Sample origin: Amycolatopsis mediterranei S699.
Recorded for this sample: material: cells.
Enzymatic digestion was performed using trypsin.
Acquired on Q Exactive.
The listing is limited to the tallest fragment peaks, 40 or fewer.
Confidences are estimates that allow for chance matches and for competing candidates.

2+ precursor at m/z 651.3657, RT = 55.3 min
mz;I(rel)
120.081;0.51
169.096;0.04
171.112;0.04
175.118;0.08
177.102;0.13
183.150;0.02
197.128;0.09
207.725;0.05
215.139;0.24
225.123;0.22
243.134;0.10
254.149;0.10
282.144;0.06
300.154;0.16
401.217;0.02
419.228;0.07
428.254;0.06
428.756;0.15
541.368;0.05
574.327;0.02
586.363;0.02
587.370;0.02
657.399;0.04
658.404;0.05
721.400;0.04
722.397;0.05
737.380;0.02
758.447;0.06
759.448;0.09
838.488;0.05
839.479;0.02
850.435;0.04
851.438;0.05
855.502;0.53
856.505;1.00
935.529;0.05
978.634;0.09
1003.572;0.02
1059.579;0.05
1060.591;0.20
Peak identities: 175.118 (y1+), 586.363 (y5+), 657.399 (y6+), 758.447 (y7+), 855.502 (y8+), 428.254 (y8++), 1059.579 (y10+), 243.134 (b2+), 300.154 (b3+), 225.123 (b2-H2O+), 282.144 (b3-H2O+), 215.139 (a2+), 171.112 (internal LG), 120.081 (immonium F)
Leading candidate: ELGFPTANIALR
Conf.: 99%
Formula: C59H96N16O17
Calculated mass: 1300.7139 Da
Intensity explained: 46%
Bonds covered: 7 of 11
Taxon: Amycolatopsis mediterranei